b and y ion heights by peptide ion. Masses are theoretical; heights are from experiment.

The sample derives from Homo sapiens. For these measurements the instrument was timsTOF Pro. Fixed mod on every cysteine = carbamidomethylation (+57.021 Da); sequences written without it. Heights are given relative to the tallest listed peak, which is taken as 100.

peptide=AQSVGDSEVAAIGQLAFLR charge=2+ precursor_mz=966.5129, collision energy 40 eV
287.135 95 b3
386.203 72 b4
435.271 50 y3
443.225 80 b5
558.252 72 b6
619.393 88 y5
747.451 96 y6
774.326 72 b8
804.473 85 y7
873.395 100 b9
917.557 40 y8
944.432 49 b10
988.594 45 y9
1015.469 66 b11
1059.631 91 y10
1128.553 61 b12
1158.699 8 y11
1497.754 36 b16

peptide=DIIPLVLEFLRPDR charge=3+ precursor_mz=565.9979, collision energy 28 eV
229.118 100 b2
572.827 68 y9(2+)
629.369 32 y10(2+)
677.896 94 y11(2+)
734.438 32 y12(2+)
803.452 34 y6

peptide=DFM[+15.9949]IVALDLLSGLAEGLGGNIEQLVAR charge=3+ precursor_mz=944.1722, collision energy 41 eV
246.156 26 y2
345.224 17 y3
410.138 22 b3
458.309 20 y4
500.283 6 y9(2+)
523.222 82 b4
585.336 17 y11(2+)
586.367 9 y5
613.846 20 y12(2+)
622.291 100 b5
678.367 14 y13(2+)
693.328 36 b6
713.886 18 y14(2+)
715.410 31 y6
770.428 11 y15(2+)
798.939 15 y16(2+)
806.412 27 b7
828.494 14 y7
842.455 20 y17(2+)
898.997 19 y18(2+)
921.439 18 b8
942.537 15 y8
955.539 18 y19(2+)
999.558 36 y9
1013.052 16 y20(2+)
1034.523 14 b9
1056.580 24 y10
1069.594 18 y21(2+)
1105.113 25 y22(2+)
1147.607 20 b10
1154.647 9 y23(2+)
1169.664 20 y11
1226.685 24 y12
1234.639 13 b11
1291.660 4 b12
1355.728 10 y13
1426.765 7 y14
1683.902 5 y17

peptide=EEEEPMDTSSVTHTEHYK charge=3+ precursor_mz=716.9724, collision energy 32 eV
259.092 40 b2
517.178 49 b4
576.278 38 y4
594.786 52 y10(2+)
645.310 51 y11(2+)
677.325 35 y5
702.823 75 y12(2+)
768.343 4 y13(2+)
814.384 20 y6
816.870 100 y14(2+)
915.432 22 y7
945.912 51 y16(2+)
1010.434 55 y17(2+)
1014.500 38 y8
1101.532 32 y9

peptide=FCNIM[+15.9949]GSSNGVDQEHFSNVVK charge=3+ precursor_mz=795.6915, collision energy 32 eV
308.106 45 b2
422.149 100 b3
535.233 38 b4
544.280 43 y9(2+)
601.794 51 y10(2+)
651.328 11 y11(2+)
682.269 35 b5
693.393 34 y6
736.860 23 y13(2+)
739.290 23 b6
780.376 41 y14(2+)
823.892 20 y15(2+)
826.322 44 b7
830.452 29 y7
852.403 78 y16(2+)
925.921 52 y17(2+)
959.495 25 y8
982.463 67 y18(2+)
1020.912 27 b18(2+)
1039.484 36 y19(2+)
1070.447 36 b19(2+)
1119.499 56 y20(2+)
1119.981 46 b20(2+)
1202.580 19 y10
1358.670 20 y12

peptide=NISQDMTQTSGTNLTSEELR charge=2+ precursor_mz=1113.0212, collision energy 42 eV
417.246 83 y3
443.225 72 b4
546.288 30 y4
558.252 32 b5
633.320 78 y5
689.292 52 b6
734.368 58 y6
790.340 46 b7
918.399 100 b8
961.495 64 y8
1019.446 65 b9
1106.478 86 b10
1119.564 56 y10
1206.596 18 y11